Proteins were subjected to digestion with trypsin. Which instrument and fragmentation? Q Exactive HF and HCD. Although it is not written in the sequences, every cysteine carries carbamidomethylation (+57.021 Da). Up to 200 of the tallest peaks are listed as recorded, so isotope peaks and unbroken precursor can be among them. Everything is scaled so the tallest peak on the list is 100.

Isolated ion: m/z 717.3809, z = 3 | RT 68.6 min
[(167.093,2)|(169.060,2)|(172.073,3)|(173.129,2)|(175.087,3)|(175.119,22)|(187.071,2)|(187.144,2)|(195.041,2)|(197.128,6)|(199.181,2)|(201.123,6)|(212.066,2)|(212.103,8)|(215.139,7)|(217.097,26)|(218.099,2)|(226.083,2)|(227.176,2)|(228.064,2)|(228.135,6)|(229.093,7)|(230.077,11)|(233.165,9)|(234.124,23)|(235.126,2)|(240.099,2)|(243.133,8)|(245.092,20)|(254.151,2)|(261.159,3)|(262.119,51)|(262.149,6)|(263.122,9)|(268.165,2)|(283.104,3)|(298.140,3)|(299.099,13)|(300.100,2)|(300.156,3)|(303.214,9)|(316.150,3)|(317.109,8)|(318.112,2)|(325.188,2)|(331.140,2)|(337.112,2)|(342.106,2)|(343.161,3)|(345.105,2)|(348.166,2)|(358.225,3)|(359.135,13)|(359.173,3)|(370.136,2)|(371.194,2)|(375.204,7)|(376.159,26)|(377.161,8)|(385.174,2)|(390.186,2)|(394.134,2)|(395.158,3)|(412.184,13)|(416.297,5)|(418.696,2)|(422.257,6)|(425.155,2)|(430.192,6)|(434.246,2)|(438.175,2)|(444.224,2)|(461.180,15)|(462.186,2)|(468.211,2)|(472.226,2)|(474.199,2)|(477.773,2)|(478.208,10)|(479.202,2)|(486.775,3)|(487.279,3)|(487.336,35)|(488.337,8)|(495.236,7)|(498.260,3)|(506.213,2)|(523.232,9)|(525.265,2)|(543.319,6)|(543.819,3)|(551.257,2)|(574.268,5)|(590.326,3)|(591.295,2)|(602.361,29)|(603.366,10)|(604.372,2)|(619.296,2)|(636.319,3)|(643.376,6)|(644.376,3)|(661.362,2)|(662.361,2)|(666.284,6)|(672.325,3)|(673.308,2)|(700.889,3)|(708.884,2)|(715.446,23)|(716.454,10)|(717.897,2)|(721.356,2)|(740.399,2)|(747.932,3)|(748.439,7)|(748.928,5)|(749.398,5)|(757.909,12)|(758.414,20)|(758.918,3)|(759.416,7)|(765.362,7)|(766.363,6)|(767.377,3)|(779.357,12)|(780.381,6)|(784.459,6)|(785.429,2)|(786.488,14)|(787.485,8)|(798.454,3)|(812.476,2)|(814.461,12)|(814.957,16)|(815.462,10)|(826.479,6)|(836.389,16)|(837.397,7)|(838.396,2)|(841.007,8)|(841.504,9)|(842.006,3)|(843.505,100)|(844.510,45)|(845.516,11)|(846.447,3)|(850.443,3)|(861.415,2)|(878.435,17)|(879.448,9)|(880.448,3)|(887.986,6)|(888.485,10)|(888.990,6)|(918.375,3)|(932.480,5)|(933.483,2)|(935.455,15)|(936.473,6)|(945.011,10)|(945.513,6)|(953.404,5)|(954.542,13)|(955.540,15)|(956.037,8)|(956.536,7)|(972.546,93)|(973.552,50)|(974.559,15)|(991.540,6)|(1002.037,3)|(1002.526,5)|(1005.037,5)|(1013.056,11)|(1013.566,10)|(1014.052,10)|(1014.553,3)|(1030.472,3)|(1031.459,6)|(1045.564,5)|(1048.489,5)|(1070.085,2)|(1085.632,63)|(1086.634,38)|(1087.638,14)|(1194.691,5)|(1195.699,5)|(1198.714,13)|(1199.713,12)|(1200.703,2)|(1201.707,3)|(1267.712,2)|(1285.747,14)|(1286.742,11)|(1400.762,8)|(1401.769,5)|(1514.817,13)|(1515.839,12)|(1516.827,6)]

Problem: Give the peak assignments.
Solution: y1 +R at 175.12, y2 +K at 303.21, y3 +L at 416.30, y4 +A at 487.34, y5 +D at 602.36, y6 +I at 715.45, y6^2 at 358.23, y7 +A at 786.49, y8 +G at 843.51, y8^2 at 422.26, y9 +Q(+0.98) at 972.55, y9^2 at 486.78, y10 +L at 1085.63, y10^2 at 543.32, y11 +L at 1198.71, y12 +S at 1285.75, y12^2 at 643.38, y13 +D at 1400.76, y13^2 at 700.89, y14 +N at 1514.82, y14^2 at 757.91, y15^2 +I at 814.46, y16^2 +F at 887.99, y17^2 +N at 945.01, y18^2 +N at 1002.04, b2 +FN at 262.12, b3 +N at 376.16, b4 +F at 523.23, b5 +I at 636.32, y8-17 at 826.48, y9-18 at 954.54, y9-18^2 at 477.77, y14-17^2 at 749.40, b2-17 at 245.09, b3-17 at 359.14, a2 at 234.12, a3 at 348.17, a4 at 495.24, internal-SL-28 at 173.13, internal-Q(+0.98)G at 187.07, internal-LL-28 at 199.18, internal-SL at 201.12, internal-LQ(+0.98)-28 at 215.14, internal-LL at 227.18, internal-IN at 228.14, internal-NN at 229.09, internal-ND at 230.08, internal-FI-28 at 233.17, internal-LQ(+0.98) at 243.13, internal-FI at 261.16, internal-DSL-18 at 298.14, internal-NDS-18 at 299.10, internal-LQ(+0.98)G at 300.16, internal-DSL at 316.15, internal-NDS at 317.11, internal-IND at 343.16, internal-LQ(+0.98)GA at 371.19, internal-NFI at 375.20, internal-INDS at 430.19, a2 13C at 235.13, b2 13C at 263.12, internal-NDS-18 13C at 300.10, internal-NDS 13C at 318.11, b3 13C at 377.16, y9^2 13C at 487.28, y4 13C at 488.34, y10^2 13C at 543.82, y5 13C at 603.37, y5 13C2 at 604.37, y6 13C at 716.45, y14^2 13C at 758.41, y14^2 13C2 at 758.92, y7 13C at 787.49, y15^2 13C at 814.96, y15^2 13C2 at 815.46, y8 13C at 844.51, y8 13C2 at 845.52, y16^2 13C at 888.49, y16^2 13C2 at 888.99, y17^2 13C at 945.51, y9-18 13C at 955.54, y9-18 13C2 at 956.54, y9 13C at 973.55, y9 13C2 at 974.56, y10 13C at 1086.63, y10 13C2 at 1087.64, y11 13C at 1199.71, y12 13C at 1286.74, y13 13C at 1401.77

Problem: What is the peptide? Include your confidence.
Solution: FNNFINDSLLQ(+0.98)GAIDALKR, secure

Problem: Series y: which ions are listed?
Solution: y1, y2, y3, y4, y5, y6, y7, y8, y9, y10, y11, y12, y13, y14, y15, y16, y17 and y18.

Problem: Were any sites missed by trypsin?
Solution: 1, located after K18.